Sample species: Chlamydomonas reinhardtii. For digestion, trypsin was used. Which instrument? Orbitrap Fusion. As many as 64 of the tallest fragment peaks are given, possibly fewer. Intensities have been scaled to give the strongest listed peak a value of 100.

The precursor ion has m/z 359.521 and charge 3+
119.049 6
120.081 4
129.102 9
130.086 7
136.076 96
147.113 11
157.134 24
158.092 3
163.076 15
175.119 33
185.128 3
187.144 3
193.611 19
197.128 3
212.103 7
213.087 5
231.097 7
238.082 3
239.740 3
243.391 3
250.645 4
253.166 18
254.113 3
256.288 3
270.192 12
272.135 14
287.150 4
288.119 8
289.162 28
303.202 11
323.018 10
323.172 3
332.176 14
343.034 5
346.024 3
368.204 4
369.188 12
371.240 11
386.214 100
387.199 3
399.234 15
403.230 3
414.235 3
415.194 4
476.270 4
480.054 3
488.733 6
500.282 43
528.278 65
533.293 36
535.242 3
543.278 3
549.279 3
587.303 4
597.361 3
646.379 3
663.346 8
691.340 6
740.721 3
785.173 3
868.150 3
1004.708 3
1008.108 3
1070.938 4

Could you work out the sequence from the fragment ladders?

Precursor m/z 359.521 at 3+ works out to 1075.541 Da neutral mass.

y ladder, starting at 19.018 for water plus a proton, read from the C-terminus:
y1 175.119: +156.101 = R
y2 289.162: +114.043 = N
y3 386.214: +97.052 = P
y4 549.279: +163.065 = Y
From the final y ion to the full peptide (MH+): 527.27 = a gap that this step does not resolve

For the b series, read from the N-terminus and start from a proton (1.007):
b2 270.192: +269.185 = a gap that may be L/I + R (this step gives no order)
b3 399.234: +129.042 = E
b4 528.278: +129.044 = E
b5 691.340: +163.062 = Y
Difference between MH+ less water and the last b ion: 367.20 = a gap that this step does not resolve

Putting the steps together: <269.185>EEYPNR. This is not a full sequence.

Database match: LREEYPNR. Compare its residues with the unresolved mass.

269.185 Da is LR, whose residues add up to 269.185.
Calculated mass 1075.541 Da; observed 1075.541 Da.

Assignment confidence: 99%
Assignments:
  136.076 imm(Y)
  158.092 y(1)-NH3
  175.119 y(1)
  193.611 y(3)^2
  212.103 internal PN
  253.166 b(2)-NH3
  270.192 b(2)
  272.135 y(2)-NH3
  289.162 y(2)
  368.204 y(3)-H2O
  369.188 y(3)-NH3
  371.240 a(3)
  386.214 y(3)
  399.234 b(3)
  415.194 internal REE
  500.282 a(4)
  528.278 b(4)
  549.279 y(4)
  663.346 a(5)
  691.340 b(5)